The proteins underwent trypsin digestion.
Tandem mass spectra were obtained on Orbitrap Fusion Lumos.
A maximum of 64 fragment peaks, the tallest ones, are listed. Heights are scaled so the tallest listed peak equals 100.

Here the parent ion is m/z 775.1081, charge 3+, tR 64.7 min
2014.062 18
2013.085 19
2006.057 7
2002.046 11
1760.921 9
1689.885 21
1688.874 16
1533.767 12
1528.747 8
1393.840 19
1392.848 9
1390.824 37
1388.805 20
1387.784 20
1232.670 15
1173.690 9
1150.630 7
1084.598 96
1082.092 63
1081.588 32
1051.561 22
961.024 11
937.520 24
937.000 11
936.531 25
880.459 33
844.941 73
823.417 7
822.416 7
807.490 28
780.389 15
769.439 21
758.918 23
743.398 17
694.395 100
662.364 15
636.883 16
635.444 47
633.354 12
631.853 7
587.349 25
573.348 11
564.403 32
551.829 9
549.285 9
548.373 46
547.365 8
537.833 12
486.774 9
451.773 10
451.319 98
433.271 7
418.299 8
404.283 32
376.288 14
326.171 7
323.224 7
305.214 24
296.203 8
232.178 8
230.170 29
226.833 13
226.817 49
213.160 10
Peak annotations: 451.32 y1 | 564.40 y2 | 635.44 y3 | 807.49 y5 | 936.53 y6 | 1051.56 y7 | 1150.63 y8 | 404.28 b1 | 451.77 b6^2+ | 551.83 b8^2+ | 1173.69 b9 | 587.35 b9^2+ | 636.88 b10^2+ | 1387.78 b11 | 694.40 b11^2+ | 758.92 b12^2+ | 1688.87 b14 | 844.94 b14^2+ | 880.46 b15^2+ | 937.00 b16^2+ | 486.77 b7-NH3^2+ | 376.29 a1 | 769.44 p-NH3^3+ | 305.21 intact tag | 1689.89 b14 isotope
Candidate peptides:
- [TMTpro]-VGGRVESLAVDEGDAIK[TMTpro] (confidence 99%)
Modified residues: a TMTpro tag on the N-terminus and a TMTpro tag on K17 | Share of listed intensity explained: 50% | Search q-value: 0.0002 | Observed mass: 2322.302 Da | Residues the ladder does not order: G2-E6, S7-L8, G13-D14